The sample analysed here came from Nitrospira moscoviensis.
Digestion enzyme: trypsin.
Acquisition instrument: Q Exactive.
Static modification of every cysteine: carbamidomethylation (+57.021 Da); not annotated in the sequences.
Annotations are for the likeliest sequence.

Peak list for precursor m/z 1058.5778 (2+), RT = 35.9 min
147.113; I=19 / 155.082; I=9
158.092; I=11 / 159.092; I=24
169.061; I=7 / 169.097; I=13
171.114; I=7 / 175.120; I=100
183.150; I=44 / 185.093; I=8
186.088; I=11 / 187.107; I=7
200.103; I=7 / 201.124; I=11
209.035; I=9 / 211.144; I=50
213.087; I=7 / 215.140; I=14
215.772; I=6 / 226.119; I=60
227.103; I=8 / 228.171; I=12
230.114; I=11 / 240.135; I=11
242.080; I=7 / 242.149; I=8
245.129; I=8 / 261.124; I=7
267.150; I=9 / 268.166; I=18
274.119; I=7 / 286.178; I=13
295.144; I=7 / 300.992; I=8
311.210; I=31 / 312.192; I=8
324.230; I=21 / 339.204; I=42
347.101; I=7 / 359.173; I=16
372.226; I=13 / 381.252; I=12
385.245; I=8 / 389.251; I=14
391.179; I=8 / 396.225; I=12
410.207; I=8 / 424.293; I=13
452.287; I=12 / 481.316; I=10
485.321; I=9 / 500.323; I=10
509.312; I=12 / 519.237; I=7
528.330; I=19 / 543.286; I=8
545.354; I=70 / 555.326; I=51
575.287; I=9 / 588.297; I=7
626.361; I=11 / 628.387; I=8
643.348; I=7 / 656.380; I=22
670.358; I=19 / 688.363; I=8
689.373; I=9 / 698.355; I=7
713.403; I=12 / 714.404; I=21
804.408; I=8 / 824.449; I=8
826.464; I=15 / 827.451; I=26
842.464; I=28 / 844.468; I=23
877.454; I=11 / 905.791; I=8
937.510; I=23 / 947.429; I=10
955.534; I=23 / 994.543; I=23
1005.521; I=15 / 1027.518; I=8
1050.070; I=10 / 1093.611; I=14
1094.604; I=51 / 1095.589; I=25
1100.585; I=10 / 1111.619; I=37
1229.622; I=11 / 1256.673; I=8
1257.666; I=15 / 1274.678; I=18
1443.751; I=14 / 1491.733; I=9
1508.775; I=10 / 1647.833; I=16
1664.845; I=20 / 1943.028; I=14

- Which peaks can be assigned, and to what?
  {"y1-NH3+": 158.092, "immonium W": 159.092, "AP internal": 169.097, "LG internal": 171.114, "y1+": 175.120, "PL-CO internal": 183.150, "PS internal": 185.093, "PL internal": 211.144, "TL internal": 215.140, "b3+": 226.119, "YP internal": 261.124, "PAV internal": 268.166, "a4+": 311.210, "PLL internal": 324.230, "b4+": 339.204, "PLLG internal": 381.252, "GFW internal": 391.179, "a5+": 424.293, "b5+": 452.287, "a6+": 481.316, "b6+": 509.312, "y4-NH3+": 528.330, "y4+": 545.354, "a7+": 628.387, "y5-NH3+": 643.348, "b7+": 656.380, "PSDTLR internal": 670.358, "y13++": 804.408, "b8-H2O+": 824.449, "y7-H2O+": 826.464, "y7-NH3+": 827.451, "b8+": 842.464, "y7+": 844.468, "y16-NH3++": 937.510, "y17++": 994.543, "b9+": 1005.521, "p-NH3++": 1050.070, "y10-H2O+": 1093.611, "y10-NH3+": 1094.604, "y10+": 1111.619, "y11-H2O+": 1256.673, "y11-NH3+": 1257.666, "y11+": 1274.678, "y12-NH3+": 1443.751, "y14-NH3+": 1647.833, "y14+": 1664.845}

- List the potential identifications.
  {"GAPLLGFWYPAVPSDTLRR": 0.99}

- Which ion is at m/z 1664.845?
  At m/z 1664.845: y14+, corresponding to the last 14 residues (GFWYPAVPSDTLRR), charge 1+.